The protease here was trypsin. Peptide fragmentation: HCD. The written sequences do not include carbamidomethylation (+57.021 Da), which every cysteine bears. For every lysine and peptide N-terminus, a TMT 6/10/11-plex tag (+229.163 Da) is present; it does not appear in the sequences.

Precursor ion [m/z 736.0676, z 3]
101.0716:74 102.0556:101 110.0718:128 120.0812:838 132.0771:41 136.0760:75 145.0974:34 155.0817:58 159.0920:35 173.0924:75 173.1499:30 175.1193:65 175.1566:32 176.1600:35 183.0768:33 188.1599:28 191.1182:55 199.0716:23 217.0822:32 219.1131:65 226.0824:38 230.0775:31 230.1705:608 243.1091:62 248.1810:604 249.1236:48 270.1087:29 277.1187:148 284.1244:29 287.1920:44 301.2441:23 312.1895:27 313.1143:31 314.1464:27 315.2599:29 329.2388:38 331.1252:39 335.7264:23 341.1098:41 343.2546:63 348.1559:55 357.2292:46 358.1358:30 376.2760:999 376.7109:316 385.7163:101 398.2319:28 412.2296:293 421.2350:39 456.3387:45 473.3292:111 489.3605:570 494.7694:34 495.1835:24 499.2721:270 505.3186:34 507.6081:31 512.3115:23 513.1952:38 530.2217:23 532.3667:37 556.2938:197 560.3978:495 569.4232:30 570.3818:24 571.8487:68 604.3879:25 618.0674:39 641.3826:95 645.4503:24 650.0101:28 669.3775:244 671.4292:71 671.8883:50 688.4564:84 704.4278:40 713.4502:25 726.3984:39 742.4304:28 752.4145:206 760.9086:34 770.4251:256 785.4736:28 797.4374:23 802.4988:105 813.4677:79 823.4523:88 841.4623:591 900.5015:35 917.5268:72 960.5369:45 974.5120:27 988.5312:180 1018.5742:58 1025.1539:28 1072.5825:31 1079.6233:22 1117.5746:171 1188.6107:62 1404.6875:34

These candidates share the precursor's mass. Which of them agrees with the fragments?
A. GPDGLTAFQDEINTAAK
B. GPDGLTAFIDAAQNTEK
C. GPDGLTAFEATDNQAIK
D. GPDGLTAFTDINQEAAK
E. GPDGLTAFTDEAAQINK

Select C (GPDGLTAFEATDNQAIK). Matched b and y ions: 8 for A, 9 for B, 17 for C, 8 for D and 10 for E.

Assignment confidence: very strong, 99%
Ion assignments:
  376.2760 y1
  120.0812 immonium F
  230.1705 whole tag
  841.4623 b7
  489.3605 y2
  560.3978 y3
  499.2721 b3
  770.4251 b6
  669.3775 b5
  752.4145 b6-H2O
  556.2938 b4
  988.5312 b8
  1117.5746 b9
  277.1187 internal-FE
  802.4988 y5
  102.0556 immonium E
  641.3826 a5
  823.4523 b7-H2O
  688.4564 y4
  813.4677 a7
  173.0924 internal-TA
  101.0716 immonium Q
  917.5268 y6
  671.4292 y4-NH3
  219.1131 internal-AF
  1188.6107 b10
  243.1091 internal-NQ
  155.0817 internal-TA-H2O
  1018.5742 y7
  348.1559 internal-AFE
  191.1182 internal-AF-CO
  249.1236 internal-FE-CO
  960.5369 a8
  287.1920 b1
  331.1252 internal-TDN
  900.5015 y6-NH3
  145.0974 internal-TA-CO
  1404.6875 b12
  217.0822 internal-TD
  313.1143 internal-TDN-H2O
  230.0775 internal-DN
  1072.5825 y8-NH3
  358.1358 internal-DNQ
  270.1087 internal-PDG
  742.4304 a6
  785.4736 y5-NH3
  314.1464 internal-NQA
  199.0716 internal-TD-H2O